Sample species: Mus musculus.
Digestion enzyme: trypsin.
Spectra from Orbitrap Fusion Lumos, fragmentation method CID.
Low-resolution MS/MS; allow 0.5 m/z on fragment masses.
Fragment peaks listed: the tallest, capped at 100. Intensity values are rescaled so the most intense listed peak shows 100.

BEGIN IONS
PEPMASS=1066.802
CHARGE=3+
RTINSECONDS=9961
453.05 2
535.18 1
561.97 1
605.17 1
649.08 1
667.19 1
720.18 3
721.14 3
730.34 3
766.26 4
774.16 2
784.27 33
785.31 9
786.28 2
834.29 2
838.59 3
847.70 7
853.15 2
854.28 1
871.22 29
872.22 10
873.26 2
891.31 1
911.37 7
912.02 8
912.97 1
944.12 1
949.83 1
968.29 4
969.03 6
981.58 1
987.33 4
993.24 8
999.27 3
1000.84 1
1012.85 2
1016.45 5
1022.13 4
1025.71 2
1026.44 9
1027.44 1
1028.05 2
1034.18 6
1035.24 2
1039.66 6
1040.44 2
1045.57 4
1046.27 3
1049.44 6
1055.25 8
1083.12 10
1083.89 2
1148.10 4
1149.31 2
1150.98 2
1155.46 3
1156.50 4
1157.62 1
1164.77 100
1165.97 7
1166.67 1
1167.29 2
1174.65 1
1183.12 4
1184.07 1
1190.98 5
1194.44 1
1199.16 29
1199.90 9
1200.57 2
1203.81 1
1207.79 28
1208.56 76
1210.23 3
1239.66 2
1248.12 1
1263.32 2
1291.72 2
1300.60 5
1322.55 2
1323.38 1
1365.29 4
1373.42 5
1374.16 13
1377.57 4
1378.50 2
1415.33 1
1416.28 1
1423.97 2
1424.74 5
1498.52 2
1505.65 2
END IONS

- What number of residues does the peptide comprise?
  The peptide has 26 residues.

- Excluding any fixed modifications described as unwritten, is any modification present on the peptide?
  Yes, modified as follows: a TMTpro tag on the N-terminus, oxidation on M22 and oxidation on M24.

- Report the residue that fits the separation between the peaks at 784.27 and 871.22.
  gap=86.95; residue=serine (S); residue mass=87.03

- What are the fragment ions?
  453.05	y4
784.27	y7 +PSM[Oxidation]
871.22	y8 +S
1034.18	y9 +Y
1377.57	y12 +NDN
1183.12	y21++
1239.66	y22++ +L
834.29	b5
730.34	b11++
911.37	b14++ +SFQ
968.29	b15++ +N
1026.44	b16++ +D
1083.12	b17++ +N
1164.77	b18++ +Y
1207.79	b19++ +S
1373.42	b22++ +PSM[Oxidation]
766.26	y7-H2O
853.15	y8-H2O
1199.16	b19-H2O++
1199.90	b19-NH3++
785.31	y7 isotope
854.28	y8-H2O isotope
872.22	y8 isotope
1035.24	y9 isotope
1378.50	y12 isotope

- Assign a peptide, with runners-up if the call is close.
  1. [TMTpro]-DDGELGGNFLHSFQNDNYSPSM[Oxidation]TM[Oxidation]SV (very strong)